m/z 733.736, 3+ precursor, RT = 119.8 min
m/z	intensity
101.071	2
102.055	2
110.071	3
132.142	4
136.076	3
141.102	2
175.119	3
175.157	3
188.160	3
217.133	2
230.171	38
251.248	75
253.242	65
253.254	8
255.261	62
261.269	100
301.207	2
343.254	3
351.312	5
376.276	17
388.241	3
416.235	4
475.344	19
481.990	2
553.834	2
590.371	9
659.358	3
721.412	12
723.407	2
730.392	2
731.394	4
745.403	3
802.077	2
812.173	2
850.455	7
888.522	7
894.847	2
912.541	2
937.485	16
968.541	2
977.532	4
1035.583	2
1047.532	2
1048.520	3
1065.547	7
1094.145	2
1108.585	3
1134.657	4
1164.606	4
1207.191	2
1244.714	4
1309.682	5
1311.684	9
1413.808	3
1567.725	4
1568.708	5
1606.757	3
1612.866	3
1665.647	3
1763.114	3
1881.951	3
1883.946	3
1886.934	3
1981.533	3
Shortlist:
#1 (+229.16)-ADK(+229.16)DFVQSEMDVK(+229.16) | 99%
Molecular formula: C88[13C]12H162N19[15N]3O30S; Intensity explained: 29%; Cleavages seen: 11 of 12; Protein match: DUF4795 domain-containing protein (MGAL_10B048926, A0A8B6G5Q9); Position in protein: 460-472; Organism: Mytilus galloprovincialis; Order not shown by the fragments: K3-D4
Peak assignments: {"101.071": "Imm-Q", "102.055": "Imm-E", "230.171": "whole tag", "301.207": "b1", "376.276": "y1", "388.241": "a2", "416.235": "b2", "475.344": "y2", "590.371": "y3", "721.412": "y4", "850.455": "y5", "888.522": "b4", "937.485": "y6", "1035.583": "b5", "1047.532": "y7-H2O", "1048.520": "y7-NH3", "1065.547": "y7", "1134.657": "b6", "1164.606": "y8", "1244.714": "b7-H2O", "1311.684": "y9"}

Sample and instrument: Species: Mytilus galloprovincialis. Sample conditions: run type: fraction series; material: gills; mixed conditions: control, solvent control (acetone) and TDCPP 10 µg/L at 7 and 28 days; extract: high pH reversed-phase peptide fraction; fraction: fraction 4. Digestion was done with trypsin. MS/MS acquired on LTQ Orbitrap Elite.